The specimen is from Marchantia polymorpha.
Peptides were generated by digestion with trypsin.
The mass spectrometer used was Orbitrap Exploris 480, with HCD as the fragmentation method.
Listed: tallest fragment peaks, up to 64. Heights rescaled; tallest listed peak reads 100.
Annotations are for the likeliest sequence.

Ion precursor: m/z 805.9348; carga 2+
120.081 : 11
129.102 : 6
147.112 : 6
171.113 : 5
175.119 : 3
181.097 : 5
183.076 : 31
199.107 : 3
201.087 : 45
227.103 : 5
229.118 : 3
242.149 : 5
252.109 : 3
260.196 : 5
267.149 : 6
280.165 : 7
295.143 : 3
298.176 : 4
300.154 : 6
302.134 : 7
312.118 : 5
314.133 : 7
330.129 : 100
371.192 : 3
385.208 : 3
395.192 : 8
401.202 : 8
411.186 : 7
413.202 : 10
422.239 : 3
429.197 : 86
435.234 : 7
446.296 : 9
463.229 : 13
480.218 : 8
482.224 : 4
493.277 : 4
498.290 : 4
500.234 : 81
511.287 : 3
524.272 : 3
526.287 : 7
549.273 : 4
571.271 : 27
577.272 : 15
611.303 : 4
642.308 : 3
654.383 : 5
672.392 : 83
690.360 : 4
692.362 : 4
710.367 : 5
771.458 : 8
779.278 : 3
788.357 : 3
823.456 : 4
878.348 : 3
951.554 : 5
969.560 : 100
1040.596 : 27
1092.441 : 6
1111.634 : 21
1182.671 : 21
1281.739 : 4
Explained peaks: y1 at 147.11, y2 at 260.20, y4 at 446.30, y6 at 672.39, y7 at 771.46, y9 at 969.56, y10 at 1040.60, y11 at 1111.63, y12 at 1182.67, y13 at 1281.74, b2 at 201.09, b3 at 330.13, b4 at 429.20, b5 at 500.23, b6 at 571.27, b7 at 642.31, y1-H2O at 129.10, y6-H2O at 654.38, y9-H2O at 951.55, b2-H2O at 183.08, b3-H2O at 312.12, b4-H2O at 411.19, b5-H2O at 482.22, a3 at 302.13, a4 at 401.20, int. VA at 171.11, int. PT-H2O at 181.10, int. PT at 199.11, int. PE at 227.10, int. EV at 229.12, int. VAA at 242.15, int. PTV-H2O at 280.17, int. PTV at 298.18, int. AEV at 300.15, int. PES at 314.13, int. AEVA at 371.19, int. VPES at 413.20, int. PTVPE at 524.27, int. PESVL at 526.29, int. PTVPES at 611.30
Hits:
1. (ac)-SAEVAAAPTVPESVLK	99%
PTMs: acetylation on the N-terminus
Molecular formula: C71H119N17O25
Precursor mass error: -0.8 ppm
Intensity explained: 86%
Neutral mass: 1609.855 Da